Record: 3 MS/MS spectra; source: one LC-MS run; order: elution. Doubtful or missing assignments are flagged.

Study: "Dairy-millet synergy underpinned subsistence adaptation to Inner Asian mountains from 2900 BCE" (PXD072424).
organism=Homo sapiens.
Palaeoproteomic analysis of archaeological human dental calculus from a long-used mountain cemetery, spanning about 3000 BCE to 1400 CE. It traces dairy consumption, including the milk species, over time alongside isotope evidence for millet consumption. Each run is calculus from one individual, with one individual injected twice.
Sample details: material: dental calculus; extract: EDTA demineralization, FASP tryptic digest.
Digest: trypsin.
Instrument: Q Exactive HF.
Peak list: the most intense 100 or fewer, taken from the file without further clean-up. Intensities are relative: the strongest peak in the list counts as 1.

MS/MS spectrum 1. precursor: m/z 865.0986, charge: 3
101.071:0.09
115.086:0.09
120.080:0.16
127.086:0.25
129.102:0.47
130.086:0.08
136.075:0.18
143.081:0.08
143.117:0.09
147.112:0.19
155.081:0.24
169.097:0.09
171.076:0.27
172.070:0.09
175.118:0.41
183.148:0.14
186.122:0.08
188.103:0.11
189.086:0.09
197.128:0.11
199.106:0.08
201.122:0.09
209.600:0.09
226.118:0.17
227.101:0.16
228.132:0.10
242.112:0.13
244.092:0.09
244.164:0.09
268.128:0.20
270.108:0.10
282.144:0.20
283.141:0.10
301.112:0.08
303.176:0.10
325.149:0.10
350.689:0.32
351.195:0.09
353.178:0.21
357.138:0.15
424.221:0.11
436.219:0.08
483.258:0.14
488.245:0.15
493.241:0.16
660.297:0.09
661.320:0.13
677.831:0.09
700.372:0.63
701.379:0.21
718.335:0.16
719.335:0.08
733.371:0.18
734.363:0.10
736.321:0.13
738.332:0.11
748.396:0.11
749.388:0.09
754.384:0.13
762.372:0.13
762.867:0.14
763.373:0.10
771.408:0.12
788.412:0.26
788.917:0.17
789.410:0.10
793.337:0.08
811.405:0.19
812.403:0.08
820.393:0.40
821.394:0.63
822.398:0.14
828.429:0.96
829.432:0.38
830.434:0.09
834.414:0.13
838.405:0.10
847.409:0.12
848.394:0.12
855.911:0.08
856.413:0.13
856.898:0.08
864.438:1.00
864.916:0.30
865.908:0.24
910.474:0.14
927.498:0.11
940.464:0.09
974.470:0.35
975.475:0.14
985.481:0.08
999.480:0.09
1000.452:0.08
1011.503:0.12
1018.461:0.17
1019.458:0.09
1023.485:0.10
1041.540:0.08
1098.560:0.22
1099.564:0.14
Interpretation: GEGGPP(ox)GVAGPPGGSGPAGPPGPQGVKGER (less likely); GEGGPPGVAGPP(ox)GGSGPAGPPGPQGVKGER (less likely); GEGGPPGVAGPPGGSGPAGPP(ox)GPQGVKGER (less likely)
Same sequence; the site is what is uncertain.
Fragment annotation, assuming the first:
Imm-Q: 101.071
y1: 175.118
b3: 244.092
b4: 301.112
b9: 738.332
y9-NH3: 910.474
y9: 927.498
y25++: 1098.560

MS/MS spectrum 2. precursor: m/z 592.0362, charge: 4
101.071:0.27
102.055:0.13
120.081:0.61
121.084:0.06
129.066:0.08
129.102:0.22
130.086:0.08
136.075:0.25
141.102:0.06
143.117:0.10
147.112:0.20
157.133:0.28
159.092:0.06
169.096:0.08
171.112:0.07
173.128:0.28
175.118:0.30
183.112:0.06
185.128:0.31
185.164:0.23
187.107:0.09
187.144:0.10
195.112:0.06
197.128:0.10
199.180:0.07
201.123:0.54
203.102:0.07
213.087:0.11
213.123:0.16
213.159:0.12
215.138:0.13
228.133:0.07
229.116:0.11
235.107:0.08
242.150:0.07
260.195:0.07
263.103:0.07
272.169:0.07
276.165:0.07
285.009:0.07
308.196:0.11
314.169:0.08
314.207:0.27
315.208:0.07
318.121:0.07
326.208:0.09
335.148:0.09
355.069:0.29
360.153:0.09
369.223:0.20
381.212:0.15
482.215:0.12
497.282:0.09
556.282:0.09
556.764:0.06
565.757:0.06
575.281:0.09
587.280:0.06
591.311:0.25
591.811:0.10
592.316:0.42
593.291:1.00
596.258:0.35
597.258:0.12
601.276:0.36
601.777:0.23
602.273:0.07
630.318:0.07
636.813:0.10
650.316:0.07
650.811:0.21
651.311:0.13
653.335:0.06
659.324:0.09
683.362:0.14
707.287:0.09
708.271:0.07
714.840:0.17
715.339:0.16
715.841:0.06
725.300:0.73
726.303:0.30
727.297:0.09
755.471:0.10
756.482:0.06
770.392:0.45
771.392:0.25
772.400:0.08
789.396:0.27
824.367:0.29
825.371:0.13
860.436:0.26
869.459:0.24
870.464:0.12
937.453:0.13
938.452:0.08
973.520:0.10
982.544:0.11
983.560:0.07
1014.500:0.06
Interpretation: ALSKHQ(deam)DFN(deam)SAVQLVENFC(cam)R (highly likely)
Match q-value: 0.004
Fragment annotation:
Imm-Q: 101.071
Imm-E: 102.055
Imm-F: 120.081
Imm-F isotope: 121.084
a2: 157.133
y1: 175.118
b2: 185.128
y2-NH3: 318.121
y2: 335.148
y3: 482.215
b10++: 565.757
y4: 596.258
y4 isotope: 597.258
b11++: 601.276
b11++ isotope: 601.777
b12++: 650.811
b12++ isotope: 651.311
y5-H2O: 707.287
y5-NH3: 708.271
b13++: 714.840
b13++ isotope: 715.339
b13++ 2nd isotope: 715.841
y5: 725.300
y5 isotope: 726.303
y6: 824.367
y6 isotope: 825.371
y7: 937.453
y7 isotope: 938.452

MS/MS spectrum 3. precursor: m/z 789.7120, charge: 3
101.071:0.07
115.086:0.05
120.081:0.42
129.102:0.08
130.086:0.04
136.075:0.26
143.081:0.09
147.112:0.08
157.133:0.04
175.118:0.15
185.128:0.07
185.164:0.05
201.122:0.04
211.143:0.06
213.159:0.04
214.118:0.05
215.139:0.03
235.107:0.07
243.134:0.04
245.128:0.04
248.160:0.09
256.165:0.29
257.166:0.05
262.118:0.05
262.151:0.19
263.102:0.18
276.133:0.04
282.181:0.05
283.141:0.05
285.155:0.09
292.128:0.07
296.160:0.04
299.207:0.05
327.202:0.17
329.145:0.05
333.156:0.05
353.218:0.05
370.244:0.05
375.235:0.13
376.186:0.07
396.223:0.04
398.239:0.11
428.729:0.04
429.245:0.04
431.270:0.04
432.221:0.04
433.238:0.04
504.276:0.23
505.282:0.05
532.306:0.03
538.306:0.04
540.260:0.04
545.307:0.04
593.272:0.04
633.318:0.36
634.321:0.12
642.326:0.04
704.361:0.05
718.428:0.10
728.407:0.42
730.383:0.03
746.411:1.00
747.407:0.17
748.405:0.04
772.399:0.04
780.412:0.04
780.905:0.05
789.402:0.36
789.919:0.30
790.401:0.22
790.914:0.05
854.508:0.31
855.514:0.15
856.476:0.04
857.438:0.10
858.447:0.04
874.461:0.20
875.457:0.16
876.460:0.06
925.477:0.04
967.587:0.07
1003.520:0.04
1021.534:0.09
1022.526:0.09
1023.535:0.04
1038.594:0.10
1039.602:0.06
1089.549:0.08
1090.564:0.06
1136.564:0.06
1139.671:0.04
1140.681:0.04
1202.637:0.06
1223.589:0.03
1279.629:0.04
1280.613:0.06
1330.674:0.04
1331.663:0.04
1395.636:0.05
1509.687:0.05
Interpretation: AALAAFNAQNN(deam)GSN(deam)FQLEEISR (highly likely)
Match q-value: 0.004
Fragment annotation:
Imm-Q: 101.071
a2: 115.086
Imm-F: 120.081
b2: 143.081
internal AL-CO: 157.133
y1: 175.118
internal AL: 185.128
internal IS: 201.122
internal LE-CO: 215.139
internal N(deam)F-CO: 235.107
internal LE: 243.134
b3: 256.165
b3 isotope: 257.166
internal FN: 262.118
y2: 262.151
internal N(deam)F: 263.102
internal FQ: 276.133
a4: 299.207
b4: 327.202
internal AFN: 333.156
a5: 370.244
y3: 375.235
b5: 398.239
y7-H2O++: 428.729
y4: 504.276
y4 isotope: 505.282
b6: 545.307
y5: 633.318
y5 isotope: 634.321
b7-NH3: 642.326
b8: 730.383
y7-NH3: 857.438
y7-NH3 isotope: 858.447
y7: 874.461
y7 isotope: 875.457
y7 2nd isotope: 876.460
y8-H2O: 1003.520
y8: 1021.534
y9: 1136.564
y10: 1223.589
y11: 1280.613
y12: 1395.636
y13: 1509.687